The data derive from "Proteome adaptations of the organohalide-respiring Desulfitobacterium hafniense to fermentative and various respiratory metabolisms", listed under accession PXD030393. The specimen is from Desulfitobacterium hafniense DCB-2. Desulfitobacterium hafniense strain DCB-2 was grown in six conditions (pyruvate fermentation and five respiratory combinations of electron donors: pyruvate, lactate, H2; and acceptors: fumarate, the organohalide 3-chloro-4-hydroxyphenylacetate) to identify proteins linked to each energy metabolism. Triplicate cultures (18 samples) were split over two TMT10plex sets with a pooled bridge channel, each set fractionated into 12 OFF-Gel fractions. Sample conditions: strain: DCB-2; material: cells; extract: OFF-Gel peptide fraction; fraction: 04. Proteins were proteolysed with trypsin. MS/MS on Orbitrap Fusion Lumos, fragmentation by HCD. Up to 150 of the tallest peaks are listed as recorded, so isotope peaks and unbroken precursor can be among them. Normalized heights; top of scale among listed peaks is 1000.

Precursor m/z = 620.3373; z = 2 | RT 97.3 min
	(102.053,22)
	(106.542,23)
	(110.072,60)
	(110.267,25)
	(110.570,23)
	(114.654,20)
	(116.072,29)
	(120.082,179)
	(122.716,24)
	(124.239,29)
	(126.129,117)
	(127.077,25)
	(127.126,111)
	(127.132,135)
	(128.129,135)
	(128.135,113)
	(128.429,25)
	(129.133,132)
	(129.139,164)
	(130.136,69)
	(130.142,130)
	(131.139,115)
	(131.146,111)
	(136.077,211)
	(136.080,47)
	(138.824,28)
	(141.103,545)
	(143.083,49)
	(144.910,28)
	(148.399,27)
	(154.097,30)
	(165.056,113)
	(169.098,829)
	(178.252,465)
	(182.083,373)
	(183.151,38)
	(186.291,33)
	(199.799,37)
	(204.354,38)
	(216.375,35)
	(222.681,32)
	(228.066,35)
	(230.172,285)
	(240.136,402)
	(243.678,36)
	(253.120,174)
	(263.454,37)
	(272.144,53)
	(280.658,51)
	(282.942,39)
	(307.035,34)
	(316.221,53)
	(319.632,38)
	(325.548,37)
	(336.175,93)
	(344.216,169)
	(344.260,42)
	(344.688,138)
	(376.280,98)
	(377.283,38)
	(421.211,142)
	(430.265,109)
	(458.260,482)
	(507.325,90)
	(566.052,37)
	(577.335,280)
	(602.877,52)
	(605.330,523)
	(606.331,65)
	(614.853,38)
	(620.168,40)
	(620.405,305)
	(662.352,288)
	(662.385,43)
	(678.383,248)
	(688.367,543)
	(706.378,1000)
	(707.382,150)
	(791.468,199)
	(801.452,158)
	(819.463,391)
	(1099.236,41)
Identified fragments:
- y1 +Y, 182.08
- y2 +A, 253.12
- y4 +PA, 421.21
- b1 +(+229.16)-N, 344.22
- b2 +N, 458.26
- b3 +F, 605.33
- b4 +T, 706.38
- b5 +I, 819.46
- b4-H2O, 688.37
- b5-H2O, 801.45
- a1, 316.22
- a2, 430.27
- a3, 577.34
- a4, 678.38
- a5, 791.47
- int. PA-CO, 141.10
- int. AA, 143.08
- int. PA, 169.10
- int. PAA, 240.14
- immonium F, 120.08
- immonium Y, 136.08
- tag ion, 230.17
- tag reporter, 126.13
- tag reporter, 127.13
- tag reporter, 127.13
- tag reporter, 128.13
- tag reporter, 128.14
- tag reporter, 129.13
- tag reporter, 129.14
- tag reporter, 130.14
- tag reporter, 130.14
- tag reporter, 131.14
- tag reporter, 131.15
- b3 iso1, 606.33
- b4 iso1, 707.38
Proposed peptide: (+229.16)-NNFTIPAAY
Estimated confidence: very high, 99%
Next best: nothing close
PTMs: a TMT 6/10/11-plex tag on the N-terminus | Formula: C55[13C]4H87N12[15N]O16 | Calculated monoisotopic mass: 1238.6498 Da | Mass error: +8.2 ppm | Matched intensity: 75% | Precursor neutral mass: 1238.660 Da